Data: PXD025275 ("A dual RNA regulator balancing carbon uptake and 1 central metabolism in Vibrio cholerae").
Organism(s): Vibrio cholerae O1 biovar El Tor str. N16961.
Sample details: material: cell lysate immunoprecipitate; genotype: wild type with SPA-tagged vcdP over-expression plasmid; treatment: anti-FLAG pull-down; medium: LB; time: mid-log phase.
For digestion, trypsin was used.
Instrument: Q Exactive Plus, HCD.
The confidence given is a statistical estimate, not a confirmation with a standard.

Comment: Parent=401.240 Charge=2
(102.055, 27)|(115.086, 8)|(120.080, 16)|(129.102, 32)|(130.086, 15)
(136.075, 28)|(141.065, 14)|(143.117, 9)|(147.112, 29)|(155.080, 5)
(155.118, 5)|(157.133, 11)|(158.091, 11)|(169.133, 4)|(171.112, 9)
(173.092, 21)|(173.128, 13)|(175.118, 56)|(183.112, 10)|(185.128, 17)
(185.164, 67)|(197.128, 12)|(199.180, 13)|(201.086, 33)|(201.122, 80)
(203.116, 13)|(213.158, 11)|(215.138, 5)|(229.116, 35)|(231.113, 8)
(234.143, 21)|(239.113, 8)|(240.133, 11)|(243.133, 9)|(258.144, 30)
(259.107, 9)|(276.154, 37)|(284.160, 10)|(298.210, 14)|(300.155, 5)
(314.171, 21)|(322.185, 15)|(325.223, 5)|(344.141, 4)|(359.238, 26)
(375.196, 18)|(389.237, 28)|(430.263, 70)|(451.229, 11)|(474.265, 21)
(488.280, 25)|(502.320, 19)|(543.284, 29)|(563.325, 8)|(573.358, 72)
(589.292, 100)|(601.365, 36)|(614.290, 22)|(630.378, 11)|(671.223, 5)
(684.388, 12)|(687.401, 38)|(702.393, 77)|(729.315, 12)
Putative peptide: VEALIEK (0.99)
Chemical formula: C36H64N8O12; Calculated monoisotopic mass: 800.4644 Da; Matched intensity: 37%; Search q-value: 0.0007; Protein: o-succinylbenzoate synthase (menC, Q9KQM6); Residues: 251-257; Taxon: Vibrio cholerae; Observed mass: 800.465 Da
Fragment annotation: 147.112 is y_1; 276.154 is y_2; 389.237 is y_3; 502.320 is y_4; 573.358 is y_5; 702.393 is y_6; 229.116 is b_2; 300.155 is b_3; 129.102 is y_1-18; 130.086 is y_1-17; 258.144 is y_2-18; 684.388 is y_6-18; 201.122 is a_2; 298.210 is internal ALI; 314.171 is internal EAL; 102.055 is immonium E